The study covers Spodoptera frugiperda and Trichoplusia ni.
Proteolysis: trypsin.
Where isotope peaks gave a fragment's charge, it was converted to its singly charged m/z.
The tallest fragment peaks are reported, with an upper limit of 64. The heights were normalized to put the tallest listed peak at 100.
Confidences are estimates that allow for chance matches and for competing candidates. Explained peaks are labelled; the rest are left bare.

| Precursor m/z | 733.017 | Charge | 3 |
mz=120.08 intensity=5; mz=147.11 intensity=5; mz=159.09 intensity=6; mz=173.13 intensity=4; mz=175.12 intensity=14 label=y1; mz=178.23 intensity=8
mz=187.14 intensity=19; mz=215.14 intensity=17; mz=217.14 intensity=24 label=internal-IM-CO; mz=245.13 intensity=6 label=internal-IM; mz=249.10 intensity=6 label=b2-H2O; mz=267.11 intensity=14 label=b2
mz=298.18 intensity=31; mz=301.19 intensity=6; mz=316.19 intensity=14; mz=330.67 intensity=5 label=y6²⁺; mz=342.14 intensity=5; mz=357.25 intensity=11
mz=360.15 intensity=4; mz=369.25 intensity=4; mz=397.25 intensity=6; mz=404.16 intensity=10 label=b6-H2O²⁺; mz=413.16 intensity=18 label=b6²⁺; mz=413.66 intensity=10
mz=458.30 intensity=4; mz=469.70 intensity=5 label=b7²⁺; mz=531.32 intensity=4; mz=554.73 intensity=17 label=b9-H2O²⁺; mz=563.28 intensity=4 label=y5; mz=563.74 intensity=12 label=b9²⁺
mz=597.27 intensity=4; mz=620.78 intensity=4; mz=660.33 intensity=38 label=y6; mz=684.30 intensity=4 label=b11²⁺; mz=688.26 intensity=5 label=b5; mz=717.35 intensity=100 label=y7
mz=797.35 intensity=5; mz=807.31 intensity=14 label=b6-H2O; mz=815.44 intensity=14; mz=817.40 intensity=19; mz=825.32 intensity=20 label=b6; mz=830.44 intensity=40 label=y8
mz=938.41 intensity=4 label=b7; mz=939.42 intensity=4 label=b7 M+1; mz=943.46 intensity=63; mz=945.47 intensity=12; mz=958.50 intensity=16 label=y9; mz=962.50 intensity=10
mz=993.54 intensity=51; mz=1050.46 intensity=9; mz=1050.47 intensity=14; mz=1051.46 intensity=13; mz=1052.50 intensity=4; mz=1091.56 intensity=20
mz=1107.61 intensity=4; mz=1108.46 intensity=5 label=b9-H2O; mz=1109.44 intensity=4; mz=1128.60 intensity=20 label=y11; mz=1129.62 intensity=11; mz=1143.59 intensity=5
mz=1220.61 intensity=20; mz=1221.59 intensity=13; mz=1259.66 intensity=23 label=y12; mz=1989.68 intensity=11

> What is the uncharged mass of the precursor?
2196.029 Da; that is (m/z − 1.00728) times 3.

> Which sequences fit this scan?
EHEEYHIMGLQLGPTEASR (prob. 99%)

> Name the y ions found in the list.
y1, y5, y6, y7, y8, y9, y11 and y12.